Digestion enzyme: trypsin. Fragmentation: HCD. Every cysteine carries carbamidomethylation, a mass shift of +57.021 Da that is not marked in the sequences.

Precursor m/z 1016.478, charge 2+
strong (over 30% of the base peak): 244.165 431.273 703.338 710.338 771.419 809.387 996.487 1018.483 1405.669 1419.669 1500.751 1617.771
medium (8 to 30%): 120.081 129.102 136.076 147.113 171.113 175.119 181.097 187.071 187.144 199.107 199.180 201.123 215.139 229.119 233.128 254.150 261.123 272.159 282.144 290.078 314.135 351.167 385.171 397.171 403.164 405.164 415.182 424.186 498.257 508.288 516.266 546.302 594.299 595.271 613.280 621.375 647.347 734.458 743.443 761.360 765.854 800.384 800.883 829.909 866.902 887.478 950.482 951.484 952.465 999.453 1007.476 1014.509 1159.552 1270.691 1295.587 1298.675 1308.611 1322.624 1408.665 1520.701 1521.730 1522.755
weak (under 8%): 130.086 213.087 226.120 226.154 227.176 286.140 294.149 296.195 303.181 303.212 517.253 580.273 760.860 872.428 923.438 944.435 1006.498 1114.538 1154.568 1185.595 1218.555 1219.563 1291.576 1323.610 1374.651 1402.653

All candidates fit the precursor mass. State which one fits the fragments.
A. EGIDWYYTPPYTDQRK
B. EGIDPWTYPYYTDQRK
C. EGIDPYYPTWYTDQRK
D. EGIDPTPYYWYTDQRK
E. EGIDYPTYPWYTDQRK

The answer is D. How many b and y ions does each candidate match? 11 for A, 13 for B, 14 for C, 20 for D and 12 for E.

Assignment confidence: 99%
Peak identities: y1-18 (129.10); y1-17 (130.09); Y immonium (136.08); y1 (147.11); internal GI (171.11); internal PT-18 (181.10); b2 (187.07); internal PT (199.11); internal ID-28 (201.12); internal DP (213.09); internal ID (229.12); internal PY-28 (233.13); internal PY (261.12); a3 (272.16); b3-18 (282.14); internal GID (286.14); y2 (303.21); internal DPT (314.14); b4-18 (397.17); b4 (415.18); internal PYY (424.19); y3 (431.27); y4 (546.30); y8^2+ (580.27); b6-18 (595.27); b6 (613.28); y5 (647.35); b7 (710.34); y11^2+ (760.86); y11^2+ M+1 (761.36); y12-18^2+ (800.38); y12-17^2+ (800.88); y12^2+ (809.39); y13^2+ (866.90); y14^2+ (923.44); y7 (996.49); p-18^2+ (1007.48); y8 (1159.55); y9 (1322.62); y10-17 (1402.65); y10 (1419.67); y11 (1520.70); y12 (1617.77)